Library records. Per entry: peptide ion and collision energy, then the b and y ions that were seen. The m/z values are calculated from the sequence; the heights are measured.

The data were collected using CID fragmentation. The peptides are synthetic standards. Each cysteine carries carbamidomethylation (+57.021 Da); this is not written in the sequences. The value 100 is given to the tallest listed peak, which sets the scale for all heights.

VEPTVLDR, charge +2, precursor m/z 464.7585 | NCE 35
175.119(0.37) [y1]
229.118(37.06) [b2]
290.146(0.48) [y2]
302.177(0.06) [y5++]
326.171(0.16) [b3]
350.703(100.00) [y6++]
403.230(2.44) [y3]
415.224(1.08) [y7++]
427.219(0.46) [b4]
502.298(1.06) [y4]
526.287(1.84) [b5]
603.346(1.13) [y5]
639.371(0.32) [b6]
700.399(79.39) [y6]
754.398(0.32) [b7]
829.441(0.08) [y7]

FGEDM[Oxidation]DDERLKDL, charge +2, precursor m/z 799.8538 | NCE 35
247.129(0.57) [y2]
334.140(3.32) [b3]
375.224(5.93) [y3]
387.229(1.35) [y6++]
444.743(1.26) [y7++]
449.167(15.61) [b4]
488.308(3.70) [y4]
502.256(0.58) [y8++]
556.203(4.26) [b9++]
575.774(7.04) [y9++]
596.202(2.75) [b5]
612.745(5.98) [b10++]
633.288(11.36) [y10++]
644.409(26.64) [y5]
676.793(64.60) [b11++]
697.809(10.42) [y11++]
711.229(24.04) [b6]
726.320(11.79) [y12++]
734.306(100.00) [b12++]
773.452(35.91) [y6]
826.256(14.55) [b7]
888.479(23.50) [y7]
955.299(6.92) [b8]
1003.505(12.45) [y8]
1111.400(11.51) [b9]
1150.541(19.06) [y9]
1224.484(24.35) [b10]
1265.568(5.08) [y10]
1352.579(1.42) [b11]
1394.610(0.56) [y11]
1451.632(0.35) [y12]
1467.606(0.12) [b12]

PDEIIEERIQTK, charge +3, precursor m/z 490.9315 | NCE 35
147.113(1.25) [y1]
213.087(14.71) [b2]
245.155(2.36) [y4++]
248.160(3.57) [y2]
323.206(6.13) [y5++]
342.130(12.98) [b3]
376.219(1.02) [y3]
387.727(83.69) [y6++]
452.248(5.67) [y7++]
455.214(11.77) [b4]
508.790(28.39) [y8++]
548.288(1.99) [b9++]
565.332(24.90) [y9++]
568.298(3.88) [b5]
612.317(5.92) [b10++]
629.854(73.58) [y10++]
645.404(2.49) [y5]
662.841(2.90) [b11++]
687.367(100.00) [y11++]
697.340(9.58) [b6]
774.447(3.05) [y6]
826.383(1.06) [b7]
903.489(3.02) [y7]
982.484(0.61) [b8]
1016.573(2.44) [y8]
1095.568(1.19) [b9]
1129.658(0.38) [y9]
1223.627(0.04) [b10]

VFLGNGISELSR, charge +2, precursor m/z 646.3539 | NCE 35
247.144(35.42) [b2]
262.151(12.29) [y2]
352.701(0.14) [y6++]
360.228(11.82) [b3]
375.235(13.42) [y3]
381.211(0.08) [y7++]
417.250(5.39) [b4]
438.233(5.55) [y8++]
466.743(0.67) [y9++]
504.278(16.15) [y4]
523.285(94.48) [y10++]
531.293(9.94) [b5]
588.314(9.47) [b6]
591.310(100.00) [y5]
596.820(36.84) [y11++]
701.398(9.52) [b7]
704.394(19.74) [y6]
761.415(41.92) [y7]
788.430(2.76) [b8]
875.458(28.91) [y8]
917.473(3.70) [b9]
932.480(90.23) [y9]
1030.557(6.65) [b10]
1045.564(67.24) [y10]
1117.589(2.27) [b11]
1192.632(1.09) [y11]

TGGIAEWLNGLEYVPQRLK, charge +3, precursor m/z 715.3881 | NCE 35
216.098(1.35) [b3]
260.197(0.04) [y2]
321.208(0.59) [y5++]
329.182(3.02) [b4]
400.219(1.46) [b5]
416.298(0.31) [y3]
452.274(0.35) [y7++]
516.795(0.37) [y8++]
529.262(1.59) [b6]
544.357(0.21) [y4]
573.338(0.47) [y9++]
601.848(2.02) [y10++]
641.409(4.21) [y5]
658.870(7.37) [y11++]
740.478(0.54) [y6]
808.451(12.77) [y13++]
828.425(1.47) [b8]
872.973(16.63) [y14++]
903.541(0.79) [y7]
908.491(100.00) [y15++]
942.468(0.31) [b9]
965.033(4.60) [y16++]
993.544(8.67) [y17++]
999.489(0.26) [b10]
999.526(0.26) [b18++]
1022.055(2.01) [y18++]
1032.584(0.50) [y8]
1112.573(0.09) [b11]
1145.668(0.11) [y9]
1202.689(0.16) [y10]
1241.616(0.35) [b12]
1316.732(0.05) [y11]
1404.679(0.19) [b13]
1503.748(0.11) [b14]
1600.801(0.02) [b15]